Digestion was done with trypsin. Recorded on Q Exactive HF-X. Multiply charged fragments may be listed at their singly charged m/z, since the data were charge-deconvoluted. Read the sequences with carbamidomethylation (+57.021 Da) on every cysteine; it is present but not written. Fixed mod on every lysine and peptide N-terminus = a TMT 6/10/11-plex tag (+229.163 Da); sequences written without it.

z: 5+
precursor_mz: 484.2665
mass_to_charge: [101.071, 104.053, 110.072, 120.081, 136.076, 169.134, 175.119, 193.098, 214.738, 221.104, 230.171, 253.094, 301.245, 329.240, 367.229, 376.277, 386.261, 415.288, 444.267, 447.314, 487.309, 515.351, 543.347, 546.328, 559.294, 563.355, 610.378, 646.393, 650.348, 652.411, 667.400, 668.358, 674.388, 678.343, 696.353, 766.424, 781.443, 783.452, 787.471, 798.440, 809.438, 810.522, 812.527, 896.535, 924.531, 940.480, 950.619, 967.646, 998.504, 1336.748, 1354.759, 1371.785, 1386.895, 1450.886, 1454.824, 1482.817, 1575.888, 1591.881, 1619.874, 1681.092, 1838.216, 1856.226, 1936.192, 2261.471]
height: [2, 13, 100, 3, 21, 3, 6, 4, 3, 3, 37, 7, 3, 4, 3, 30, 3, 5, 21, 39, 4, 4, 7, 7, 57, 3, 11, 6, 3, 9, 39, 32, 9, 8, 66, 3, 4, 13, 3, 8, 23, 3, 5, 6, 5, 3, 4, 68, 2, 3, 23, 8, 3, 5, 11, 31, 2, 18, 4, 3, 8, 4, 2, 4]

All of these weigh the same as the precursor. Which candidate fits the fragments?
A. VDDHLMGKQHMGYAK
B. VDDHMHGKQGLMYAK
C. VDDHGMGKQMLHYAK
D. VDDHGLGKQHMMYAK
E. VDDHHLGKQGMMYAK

A; VDDHLMGKQHMGYAK. Matched b and y ions per candidate: 14 for A, 7 for B, 7 for C, 7 for D and 7 for E.

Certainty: very strong, 99%
Peak labels:
* 376.277 = y1 +K
* 447.314 = y2 +A
* 610.378 = y3 +Y
* 667.400 = y4 +G
* 798.440 = y5 +M
* 329.240 = b1 +V
* 444.267 = b2 +D
* 559.294 = b3 +D
* 696.353 = b4 +H
* 809.438 = b5 +L
* 940.480 = b6 +M
* 1354.759 = b8 +GK
* 1482.817 = b9 +Q
* 1619.874 = b10 +H
* 678.343 = b4-H2O
* 1336.748 = b8-H2O
* 301.245 = a1
* 668.358 = a4
* 781.443 = a5
* 1454.824 = a9
* 1591.881 = a10
* 253.094 = int DH
* 415.288 = int GK
* 543.347 = int GKQ
* 546.328 = int MGK
* 674.388 = int MGKQ
* 101.071 = imm Q
* 104.053 = imm M
* 110.072 = imm H
* 136.076 = imm Y
* 230.171 = cleaved tag